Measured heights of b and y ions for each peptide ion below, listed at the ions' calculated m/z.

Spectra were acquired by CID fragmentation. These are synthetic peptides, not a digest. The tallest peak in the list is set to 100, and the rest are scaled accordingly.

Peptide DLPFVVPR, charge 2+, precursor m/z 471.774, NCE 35
229.12 (3) b2, 272.17 (3) y2
357.72 (100) y6^2+, 371.24 (5) y3
572.31 (4) b5, 617.38 (2) y5
671.38 (2) b6, 714.43 (8) y6

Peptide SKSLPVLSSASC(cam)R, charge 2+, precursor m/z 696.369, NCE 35
216.13 (4) b2, 303.17 (3) b3
335.15 (1) y2, 363.23 (2) b7^2+
416.25 (15) b4, 422.18 (3) y3
488.75 (5) y9^2+, 493.22 (3) y4
545.29 (3) y10^2+, 580.25 (6) y5
609.31 (1) b12^2+, 612.37 (3) b6
652.85 (5) y12^2+, 667.28 (26) y6
725.46 (4) b7, 780.37 (10) y7
812.49 (3) b8, 879.44 (4) y8
899.52 (1) b9, 970.56 (2) b10
976.49 (100) y9, 1089.57 (8) y10
1176.60 (19) y11

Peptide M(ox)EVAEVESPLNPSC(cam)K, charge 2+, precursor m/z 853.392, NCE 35
277.09 (8) b2, 307.14 (3) y2
376.15 (29) b3, 394.18 (5) y3
447.19 (12) b4, 491.23 (100) y4
576.23 (21) b5, 605.27 (24) y5
630.30 (2) y11^2+, 675.30 (34) b6
715.35 (2) y13^2+, 718.36 (2) y6
804.34 (51) b7, 815.41 (74) y7
891.38 (35) b8, 902.44 (87) y8
988.43 (1) b9, 1031.48 (89) y9
1101.51 (21) b10, 1130.55 (56) y10
1215.56 (86) b11, 1259.59 (31) y11
1312.61 (4) b12, 1330.63 (49) y12
1399.64 (3) b13, 1429.70 (9) y13
1559.67 (5) b14

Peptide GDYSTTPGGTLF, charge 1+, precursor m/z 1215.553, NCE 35
380.22 (2) y3, 591.31 (100) y6
625.25 (2) b6, 692.36 (13) y7
793.41 (3) y8, 836.34 (2) b9
880.44 (3) y9, 937.39 (7) b10
1043.50 (3) y10, 1050.47 (14) b11